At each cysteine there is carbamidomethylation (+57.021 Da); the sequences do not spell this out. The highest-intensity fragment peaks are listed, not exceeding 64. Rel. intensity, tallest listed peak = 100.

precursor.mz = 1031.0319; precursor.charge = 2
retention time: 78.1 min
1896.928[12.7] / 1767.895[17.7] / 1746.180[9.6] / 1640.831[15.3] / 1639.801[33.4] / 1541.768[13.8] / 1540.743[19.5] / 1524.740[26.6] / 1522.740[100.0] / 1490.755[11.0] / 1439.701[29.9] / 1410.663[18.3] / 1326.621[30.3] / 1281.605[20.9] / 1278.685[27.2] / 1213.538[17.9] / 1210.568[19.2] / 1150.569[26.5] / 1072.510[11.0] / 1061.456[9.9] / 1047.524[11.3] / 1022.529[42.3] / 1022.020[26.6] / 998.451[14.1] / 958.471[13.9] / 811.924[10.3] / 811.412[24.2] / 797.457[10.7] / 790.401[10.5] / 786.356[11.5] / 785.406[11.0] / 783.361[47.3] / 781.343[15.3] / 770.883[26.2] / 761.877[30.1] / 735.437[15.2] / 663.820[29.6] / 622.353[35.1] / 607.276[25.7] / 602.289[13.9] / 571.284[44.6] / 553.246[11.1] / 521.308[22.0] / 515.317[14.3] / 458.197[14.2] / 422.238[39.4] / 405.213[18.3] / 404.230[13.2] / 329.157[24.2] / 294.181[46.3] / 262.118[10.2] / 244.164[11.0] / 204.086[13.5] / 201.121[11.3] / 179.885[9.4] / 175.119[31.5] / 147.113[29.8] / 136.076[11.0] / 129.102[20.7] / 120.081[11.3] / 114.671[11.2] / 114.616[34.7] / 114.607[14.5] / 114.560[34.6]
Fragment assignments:
* 147.113 = y1
* 294.181 = y2
* 422.238 = y3
* 521.308 = y4
* 622.353 = y5
* 735.437 = y6
* 1278.685 = y11
* 329.157 = b3
* 458.197 = b4
* 571.284 = b5
* 783.361 = b7
* 998.451 = b9
* 1213.538 = b11
* 607.276 = b11^2
* 1326.621 = b12
* 663.820 = b12^2
* 1439.701 = b13
* 1540.743 = b14
* 770.883 = b14^2
* 1639.801 = b15
* 1767.895 = b16
* 129.102 = y1-H2O
* 404.230 = y3-H2O
* 405.213 = y3-NH3
* 1522.740 = b14-H2O
* 761.877 = b14-H2O^2
* 811.412 = b15-H2O^2
* 1896.928 = b17-H2O
* 1022.020 = precursor-H2O^2
* 1022.529 = precursor-NH3^2
* 201.121 = internal TV
* 120.081 = imm(F)
Likeliest peptide: RGDELPDSQSQLLTVQFK
Estimated probability: 99%
Formula: C89H145N25O31
Theoretical neutral mass: 2060.0538 Da
Error: -2.2 ppm
Intensity explained: 64%
Bonds covered: 12 of 17
Observed mass: 2060.049 Da

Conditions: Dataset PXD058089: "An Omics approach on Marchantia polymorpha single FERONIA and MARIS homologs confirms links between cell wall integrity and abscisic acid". Species sampled: Marchantia polymorpha. Conditions of this sample: run type: fraction series; material: thallus with rhizoids; pooled conditions: Tak-1, Tak-2, Mpfer-1, Mpmri-1; extract: strong cation exchange fractionation; fraction: SCX fraction 7. Digestion enzyme: trypsin. MS2 spectra: HCD, acquired on Q Exactive Plus.